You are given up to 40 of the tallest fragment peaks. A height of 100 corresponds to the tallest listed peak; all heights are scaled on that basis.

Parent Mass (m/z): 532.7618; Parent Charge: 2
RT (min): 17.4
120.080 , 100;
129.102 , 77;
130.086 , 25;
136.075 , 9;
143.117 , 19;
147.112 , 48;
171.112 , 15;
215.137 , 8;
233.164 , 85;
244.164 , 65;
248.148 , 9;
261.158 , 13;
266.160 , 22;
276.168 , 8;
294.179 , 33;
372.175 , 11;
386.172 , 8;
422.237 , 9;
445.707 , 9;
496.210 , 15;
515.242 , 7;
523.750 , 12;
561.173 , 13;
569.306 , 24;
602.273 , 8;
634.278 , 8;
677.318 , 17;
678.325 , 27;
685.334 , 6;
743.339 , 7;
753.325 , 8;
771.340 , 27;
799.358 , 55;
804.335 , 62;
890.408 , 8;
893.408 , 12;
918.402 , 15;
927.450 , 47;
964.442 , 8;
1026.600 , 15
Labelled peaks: 147.112 y(1), 294.179 y(2), 422.237 y(4), 569.306 y(5), 799.358 y(7), 927.450 y(8), 266.160 b(2), 496.210 b(4), 771.340 b(7), 386.172 b(7)^2+, 918.402 b(8), 129.102 y(1)-H2O, 130.086 y(1)-NH3, 276.168 y(2)-H2O, 248.148 b(2)-H2O, 753.325 b(7)-H2O, 743.339 a(7), 890.408 a(8), 523.750 p-H2O^2+, 120.080 imm F
Best match: HKDDFGAFK
Conf.: almost certain
Chemical formula: C49H69N13O14
Precursor mass error: +0.3 ppm
Share of listed intensity explained: 57%
Bond coverage: 6 of 8
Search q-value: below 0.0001
Protein match: Calreticulin (crt-1, P27798)
Species: Caenorhabditis elegans
Measured neutral mass: 1063.509 Da
Order taken from the database: G6-A7

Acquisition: Taxonomy: Caenorhabditis elegans. Recorded for this sample: material: embryos; treatment: heat stress (26 °C); extract: GFP-Trap immunoprecipitation. Digest: trypsin. Fragment spectra were generated by HCD and measured on Orbitrap Exploris 480.